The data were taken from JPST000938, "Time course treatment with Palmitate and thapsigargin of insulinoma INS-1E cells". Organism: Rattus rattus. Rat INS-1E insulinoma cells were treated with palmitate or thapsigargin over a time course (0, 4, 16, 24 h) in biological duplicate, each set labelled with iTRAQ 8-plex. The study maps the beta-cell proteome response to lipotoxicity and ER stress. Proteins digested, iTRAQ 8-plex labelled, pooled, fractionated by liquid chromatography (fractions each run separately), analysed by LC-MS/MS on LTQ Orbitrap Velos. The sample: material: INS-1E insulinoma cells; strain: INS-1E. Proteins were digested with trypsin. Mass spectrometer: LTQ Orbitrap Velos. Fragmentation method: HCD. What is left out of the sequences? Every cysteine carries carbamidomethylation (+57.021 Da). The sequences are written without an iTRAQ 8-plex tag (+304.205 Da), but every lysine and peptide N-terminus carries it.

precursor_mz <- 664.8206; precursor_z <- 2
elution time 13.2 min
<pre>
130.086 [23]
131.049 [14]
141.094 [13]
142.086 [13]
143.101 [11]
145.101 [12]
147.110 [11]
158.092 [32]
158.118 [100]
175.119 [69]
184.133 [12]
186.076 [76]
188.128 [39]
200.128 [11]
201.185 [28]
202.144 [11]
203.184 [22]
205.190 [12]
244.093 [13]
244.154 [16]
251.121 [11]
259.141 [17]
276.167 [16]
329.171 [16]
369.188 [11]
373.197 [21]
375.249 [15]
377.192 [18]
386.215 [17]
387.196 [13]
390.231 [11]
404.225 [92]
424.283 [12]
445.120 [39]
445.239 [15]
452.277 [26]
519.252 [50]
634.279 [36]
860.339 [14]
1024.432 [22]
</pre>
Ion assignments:
y1-NH3: 158.092
y1: 175.119
int. QD: 244.093
y4-H2O²⁺: 251.121
y2-NH3: 259.141
y2: 276.167
y3-H2O: 386.215
y3-NH3: 387.196
y3: 404.225
a1: 424.283
b1: 452.277
y4: 519.252
y5: 634.279
y7-NH3: 860.339
Putative IDs:
- FQDDDQTR - confident
Calculated mass: 1327.6311 Da
Precursor error: -3.4 ppm
Matched intensity: 42%
Bonds covered: 6 of 7
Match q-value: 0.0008